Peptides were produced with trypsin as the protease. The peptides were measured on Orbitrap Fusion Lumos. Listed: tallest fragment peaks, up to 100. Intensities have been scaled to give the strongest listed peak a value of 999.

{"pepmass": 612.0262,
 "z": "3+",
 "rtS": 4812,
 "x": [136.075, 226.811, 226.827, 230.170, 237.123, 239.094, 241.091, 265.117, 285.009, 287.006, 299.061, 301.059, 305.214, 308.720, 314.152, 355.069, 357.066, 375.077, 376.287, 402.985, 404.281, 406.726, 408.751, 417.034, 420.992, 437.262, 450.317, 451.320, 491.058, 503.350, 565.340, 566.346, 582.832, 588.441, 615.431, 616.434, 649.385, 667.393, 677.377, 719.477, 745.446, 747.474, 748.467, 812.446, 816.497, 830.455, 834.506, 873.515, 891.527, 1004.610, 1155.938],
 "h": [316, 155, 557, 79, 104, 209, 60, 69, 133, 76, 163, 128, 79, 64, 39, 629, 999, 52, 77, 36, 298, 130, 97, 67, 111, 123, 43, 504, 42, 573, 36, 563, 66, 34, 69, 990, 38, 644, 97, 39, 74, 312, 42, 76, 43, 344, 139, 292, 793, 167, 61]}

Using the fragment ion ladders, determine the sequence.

Precursor neutral mass is 1833.057 Da (m/z 612.0262, charge state 3+).

y series, C-terminal residue first, counted from water plus a proton (19.018):
y1 451.320: +432.302 = K(+304.21)
y2 566.346: +115.026 = D
y3 667.393: +101.047 = T
y4 830.455: +163.062 = Y
Remainder from the last y ion to MH+: 1003.61 = residues not identified by this step

Starting from a proton (1.007), the b series reads from the N-terminus:
b1 404.281: +403.274 = V with the terminal +304.21
b2 503.350: +99.069 = V
b3 616.434: +113.084 = L/I
b4 747.474: +131.040 = M
b5 834.506: +87.032 = S
b6 891.527: +57.021 = G
b7 1004.610: +113.083 = L/I

This spectrum was matched to (tmtpro)-VVLMSGIYTDK(tmtpro), which has a computed mass of 1833.057 Da. These steps cannot tell L from I.

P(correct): 0.99
Identified fragments: y1 at 451.320, y2 at 566.346, y3 at 667.393, y4 at 830.455, b1 at 404.281, b2 at 503.350, b3 at 616.434, b4 at 747.474, b5 at 834.506, b6 at 891.527, b7 at 1004.610, y3-H2O at 649.385, y4-H2O at 812.446, y4-H2O^2 at 406.726, b5-H2O at 816.497, b6-H2O at 873.515, a1 at 376.287, a3 at 588.441, a4 at 719.477, YT-CO internal at 237.123, YT internal at 265.117, Y immonium at 136.075, intact tag at 305.214